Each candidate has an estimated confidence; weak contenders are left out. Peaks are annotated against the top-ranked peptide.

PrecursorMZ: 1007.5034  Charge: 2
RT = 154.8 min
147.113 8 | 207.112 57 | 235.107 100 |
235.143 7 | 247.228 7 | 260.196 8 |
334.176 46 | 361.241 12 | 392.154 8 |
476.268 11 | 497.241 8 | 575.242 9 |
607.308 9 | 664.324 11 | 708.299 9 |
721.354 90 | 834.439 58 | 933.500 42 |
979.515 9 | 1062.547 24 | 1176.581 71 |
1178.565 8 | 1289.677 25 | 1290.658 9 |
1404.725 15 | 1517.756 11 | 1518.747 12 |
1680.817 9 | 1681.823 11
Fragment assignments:
147.113  y1 +K
260.196  y2 +I
361.241  y3 +T
476.268  y4 +D
607.308  y5 +M
664.324  y6 +G
721.354  y7 +G
834.439  y8 +L
933.500  y9 +V
1062.547  y10 +E
1176.581  y11 +N
1289.677  y12 +L
1517.756  y14 +NN
1680.817  y15 +Y
235.107  b2 +SF
334.176  b3 +V
497.241  b4 +Y
708.299  b6-17
207.112  a2
392.154  internal-YNN
1518.747  y14 iso1
1681.823  y15 iso1
What it could be:
#1 SFVYNNLNEVLGGMDTIK	0.99
Modifications: none | Monoisotopic mass: 2012.9877 Da | Error: +2.2 ppm | Cleavages seen: 15 of 17 | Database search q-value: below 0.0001

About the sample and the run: Taxonomy: Saccharomyces cerevisiae. Recorded for this sample: material: whole cell lysate, affinity pulldown eluate; medium: YPD; time: mid-exponential phase. For digestion, trypsin was used. Data acquired on Q Exactive.